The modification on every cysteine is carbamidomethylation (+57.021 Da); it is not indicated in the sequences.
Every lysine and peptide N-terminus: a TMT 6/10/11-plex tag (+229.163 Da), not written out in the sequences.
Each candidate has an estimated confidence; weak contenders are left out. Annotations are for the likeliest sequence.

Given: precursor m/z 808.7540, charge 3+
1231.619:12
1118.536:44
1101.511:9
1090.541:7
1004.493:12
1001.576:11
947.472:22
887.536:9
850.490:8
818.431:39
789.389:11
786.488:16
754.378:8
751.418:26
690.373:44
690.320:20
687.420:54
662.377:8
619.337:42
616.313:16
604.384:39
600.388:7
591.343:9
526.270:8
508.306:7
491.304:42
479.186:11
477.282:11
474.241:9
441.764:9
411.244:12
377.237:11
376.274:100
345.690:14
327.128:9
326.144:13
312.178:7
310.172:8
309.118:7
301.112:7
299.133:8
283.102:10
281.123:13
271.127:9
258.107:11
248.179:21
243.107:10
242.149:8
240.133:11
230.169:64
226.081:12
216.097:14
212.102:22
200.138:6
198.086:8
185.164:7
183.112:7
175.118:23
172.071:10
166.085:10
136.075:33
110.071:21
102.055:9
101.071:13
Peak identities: {"Imm-Q": 101.071, "Imm-E": 102.055, "int(GN)": 172.071, "int(NT-H2O)": 198.086, "int(NT)": 216.097, "intact tag": 230.169, "int(IQ)": 242.149, "int(NQ)": 243.107, "int(QE)": 258.107, "int(EGN-H2O)": 283.102, "int(EGN)": 301.112, "y1": 376.274, "b1": 377.237, "y2": 491.304, "a3": 591.343, "y3": 604.384, "b3": 619.337, "a4": 662.377, "y4-CH4SO": 687.420, "b4": 690.373, "y4": 751.418, "y5-CH4SO": 786.488, "b5": 818.431, "y5": 850.490, "y6-CH4SO": 887.536, "b6": 947.472, "y7-CH4SO": 1001.576, "b7": 1004.493, "a8": 1090.541, "b8-NH3": 1101.511, "b8": 1118.536, "b9": 1231.619}
Likeliest peptide: FNQAQEGNIQNTVM[Oxidation]LDK (99%)
Mods: oxidation on M14
Calculated mass: 2423.2521 Da
Matched intensity: 65%
Bond coverage: 13 of 16
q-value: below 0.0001
Organism: Mus musculus
Measured neutral mass: 2423.240 Da

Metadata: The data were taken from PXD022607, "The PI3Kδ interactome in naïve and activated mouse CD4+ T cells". The material is from Mus musculus. Sample details: material: CD4+ T cell blasts; extract: streptavidin affinity purification; mixed: p110δ-AviTag vs control pull-down, unstimulated vs TCR-stimulated. The peptides come from proteins digested with trypsin. Mass spectrometer: Q Exactive Plus. Fragmentation method: HCD.